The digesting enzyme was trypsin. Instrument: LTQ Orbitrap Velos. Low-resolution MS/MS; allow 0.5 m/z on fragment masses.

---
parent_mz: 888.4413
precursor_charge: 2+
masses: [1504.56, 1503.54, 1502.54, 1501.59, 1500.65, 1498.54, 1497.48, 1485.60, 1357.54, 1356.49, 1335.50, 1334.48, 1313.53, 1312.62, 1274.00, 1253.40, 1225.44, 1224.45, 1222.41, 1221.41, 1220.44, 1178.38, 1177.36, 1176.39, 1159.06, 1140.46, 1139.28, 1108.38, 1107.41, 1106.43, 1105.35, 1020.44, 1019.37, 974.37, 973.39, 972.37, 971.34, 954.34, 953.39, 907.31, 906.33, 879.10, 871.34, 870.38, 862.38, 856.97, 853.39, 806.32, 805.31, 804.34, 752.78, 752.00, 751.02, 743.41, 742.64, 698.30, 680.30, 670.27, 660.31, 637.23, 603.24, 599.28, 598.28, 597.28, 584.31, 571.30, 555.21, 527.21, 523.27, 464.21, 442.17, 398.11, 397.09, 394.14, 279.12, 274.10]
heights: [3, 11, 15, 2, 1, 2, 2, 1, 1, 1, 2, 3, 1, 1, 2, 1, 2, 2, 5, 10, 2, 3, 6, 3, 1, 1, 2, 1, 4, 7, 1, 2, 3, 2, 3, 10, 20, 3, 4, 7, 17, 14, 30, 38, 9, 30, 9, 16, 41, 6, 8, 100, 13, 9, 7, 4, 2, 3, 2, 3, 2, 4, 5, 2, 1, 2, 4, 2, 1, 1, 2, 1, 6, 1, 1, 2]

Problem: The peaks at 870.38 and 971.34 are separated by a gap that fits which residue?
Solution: The residue mass of threonine (T) is 101.05, which matches the gap of 100.96.

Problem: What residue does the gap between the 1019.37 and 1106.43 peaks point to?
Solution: Between the peaks lies a gap of 87.06, matching serine (S), for which the residue mass is 87.03.

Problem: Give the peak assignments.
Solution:
mz,ion
279.12,y2 +QK(+4.03)
394.14,y3 +D
637.23,y5 +NE
805.31,y7 +PA
906.33,y8 +T
1019.37,y9 +L
1106.43,y10 +S
1221.41,y11 +D
1334.48,y12 +L
1502.54,y14 +PA
752.00,y14^2+
555.21,b5
670.27,b6 +D
870.38,b8 +SL
971.34,b9 +T
1497.48,b14
953.39,b9-H2O
879.10,precursor-H2O^2+
806.32,y7 iso1
907.31,y8 iso1
954.34,b9-H2O iso1
972.37,b9 iso1
1020.44,y9 iso1
1107.41,y10 iso1
1222.41,y11 iso1
1335.50,y12 iso1
1498.54,b14 iso1
1503.54,y14 iso1

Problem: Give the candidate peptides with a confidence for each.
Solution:
1) C(+57.02)IPALDSLTPANEDQK(+4.03) - confident, 99%